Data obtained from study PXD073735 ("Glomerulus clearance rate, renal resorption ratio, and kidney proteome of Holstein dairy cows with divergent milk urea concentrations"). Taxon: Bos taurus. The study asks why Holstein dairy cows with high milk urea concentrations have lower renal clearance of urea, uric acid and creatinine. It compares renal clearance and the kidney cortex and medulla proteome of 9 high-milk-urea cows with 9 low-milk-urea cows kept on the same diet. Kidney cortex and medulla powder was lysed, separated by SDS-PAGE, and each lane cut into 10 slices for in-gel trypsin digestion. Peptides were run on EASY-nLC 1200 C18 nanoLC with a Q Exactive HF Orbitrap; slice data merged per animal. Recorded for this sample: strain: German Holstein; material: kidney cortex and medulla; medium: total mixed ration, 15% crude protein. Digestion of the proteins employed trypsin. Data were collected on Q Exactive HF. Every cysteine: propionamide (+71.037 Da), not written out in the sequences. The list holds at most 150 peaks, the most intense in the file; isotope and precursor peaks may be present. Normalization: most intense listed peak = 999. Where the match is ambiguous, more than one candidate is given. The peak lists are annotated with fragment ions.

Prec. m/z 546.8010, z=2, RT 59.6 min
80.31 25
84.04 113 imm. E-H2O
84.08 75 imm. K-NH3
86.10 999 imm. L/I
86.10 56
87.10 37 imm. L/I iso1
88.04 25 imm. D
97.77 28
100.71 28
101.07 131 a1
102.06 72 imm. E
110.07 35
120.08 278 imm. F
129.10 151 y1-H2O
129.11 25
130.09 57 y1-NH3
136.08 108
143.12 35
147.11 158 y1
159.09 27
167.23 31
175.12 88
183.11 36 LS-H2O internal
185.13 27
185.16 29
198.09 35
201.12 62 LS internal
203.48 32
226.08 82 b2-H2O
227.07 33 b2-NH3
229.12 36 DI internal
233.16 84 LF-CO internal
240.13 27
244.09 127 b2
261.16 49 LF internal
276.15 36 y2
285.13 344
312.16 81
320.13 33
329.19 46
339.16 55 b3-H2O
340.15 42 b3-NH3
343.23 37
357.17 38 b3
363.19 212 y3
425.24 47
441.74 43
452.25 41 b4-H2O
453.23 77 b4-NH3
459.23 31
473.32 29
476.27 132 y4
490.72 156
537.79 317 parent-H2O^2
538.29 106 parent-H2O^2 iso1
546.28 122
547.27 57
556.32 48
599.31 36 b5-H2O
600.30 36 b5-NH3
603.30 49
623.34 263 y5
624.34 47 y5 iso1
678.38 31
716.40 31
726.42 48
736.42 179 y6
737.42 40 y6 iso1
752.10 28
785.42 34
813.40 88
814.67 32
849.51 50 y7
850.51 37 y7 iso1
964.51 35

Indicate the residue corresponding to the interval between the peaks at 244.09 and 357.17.
Taking the difference yields 113.08, in agreement with leucine or isoleucine (L/I), residue mass 113.08.

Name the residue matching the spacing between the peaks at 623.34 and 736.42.
Taking the difference yields 113.08, in agreement with leucine or isoleucine (L/I), residue mass 113.08.

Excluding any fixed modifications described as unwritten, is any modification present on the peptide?
None to report.

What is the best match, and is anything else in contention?
QDILFLSEK - very high, 99%

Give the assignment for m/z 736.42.
The signal at m/z 736.42 is annotated y6: the last 6 residues (LFLSEK), charge 1+.

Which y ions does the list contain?
y1, y2, y3, y4, y5, y6 and y7.

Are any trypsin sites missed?
None were missed.

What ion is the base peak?
The identity of the m/z 86.10 peak is imm. L/I: the immonium ion of leucine or isoleucine.